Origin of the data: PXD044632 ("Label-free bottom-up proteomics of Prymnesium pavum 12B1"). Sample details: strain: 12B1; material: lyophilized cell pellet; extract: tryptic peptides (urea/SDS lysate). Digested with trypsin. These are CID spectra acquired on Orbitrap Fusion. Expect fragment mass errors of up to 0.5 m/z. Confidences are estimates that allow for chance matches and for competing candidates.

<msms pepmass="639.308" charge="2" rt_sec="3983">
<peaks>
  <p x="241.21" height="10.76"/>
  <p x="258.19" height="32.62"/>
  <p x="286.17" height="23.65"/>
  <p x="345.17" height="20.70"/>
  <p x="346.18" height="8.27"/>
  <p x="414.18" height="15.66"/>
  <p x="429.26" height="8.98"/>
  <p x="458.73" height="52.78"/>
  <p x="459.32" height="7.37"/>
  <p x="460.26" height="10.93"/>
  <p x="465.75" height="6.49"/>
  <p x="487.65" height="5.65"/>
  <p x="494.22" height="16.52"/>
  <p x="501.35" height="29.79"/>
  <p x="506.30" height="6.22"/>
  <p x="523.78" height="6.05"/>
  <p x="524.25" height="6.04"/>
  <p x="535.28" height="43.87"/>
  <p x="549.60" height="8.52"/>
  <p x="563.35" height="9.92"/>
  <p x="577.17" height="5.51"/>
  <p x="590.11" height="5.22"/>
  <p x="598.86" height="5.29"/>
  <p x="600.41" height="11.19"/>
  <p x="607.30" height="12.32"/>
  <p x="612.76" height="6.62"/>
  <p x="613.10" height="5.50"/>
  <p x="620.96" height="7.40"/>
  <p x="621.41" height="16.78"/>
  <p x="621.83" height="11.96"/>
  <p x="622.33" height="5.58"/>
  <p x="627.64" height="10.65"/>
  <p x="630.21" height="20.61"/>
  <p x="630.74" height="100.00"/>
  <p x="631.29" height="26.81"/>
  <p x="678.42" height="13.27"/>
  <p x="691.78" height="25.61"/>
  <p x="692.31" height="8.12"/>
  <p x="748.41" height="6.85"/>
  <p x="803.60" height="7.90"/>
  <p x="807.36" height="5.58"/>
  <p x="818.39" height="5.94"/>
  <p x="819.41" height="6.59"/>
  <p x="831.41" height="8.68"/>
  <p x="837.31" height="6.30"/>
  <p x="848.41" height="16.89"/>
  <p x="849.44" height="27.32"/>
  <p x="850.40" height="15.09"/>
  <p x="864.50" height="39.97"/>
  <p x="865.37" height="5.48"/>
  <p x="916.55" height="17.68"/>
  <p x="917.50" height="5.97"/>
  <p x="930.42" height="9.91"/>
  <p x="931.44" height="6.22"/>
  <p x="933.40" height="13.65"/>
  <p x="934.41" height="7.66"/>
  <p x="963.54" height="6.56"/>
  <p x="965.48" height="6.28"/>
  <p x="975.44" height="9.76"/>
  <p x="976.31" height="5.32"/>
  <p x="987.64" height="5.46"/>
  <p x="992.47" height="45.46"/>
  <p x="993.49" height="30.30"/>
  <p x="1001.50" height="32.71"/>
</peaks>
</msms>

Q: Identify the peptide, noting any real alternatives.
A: WVQGEAFDPTK
ID confidence: 0.99
Other contenders: n/a

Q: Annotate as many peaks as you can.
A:
m/z 345.17: y3
m/z 460.26: y4
m/z 607.30: y5
m/z 678.42: y6
m/z 807.36: y7
m/z 864.50: y8
m/z 992.47: y9
m/z 286.17: b2
m/z 414.18: b3
m/z 600.41: b5
m/z 818.39: b7
m/z 933.40: b8
m/z 975.44: y9-NH3
m/z 258.19: a2
m/z 630.74: parent-H2O++
m/z 865.37: y8 isotope
m/z 934.41: b8 isotope
m/z 976.31: y9-NH3 isotope
m/z 993.49: y9 isotope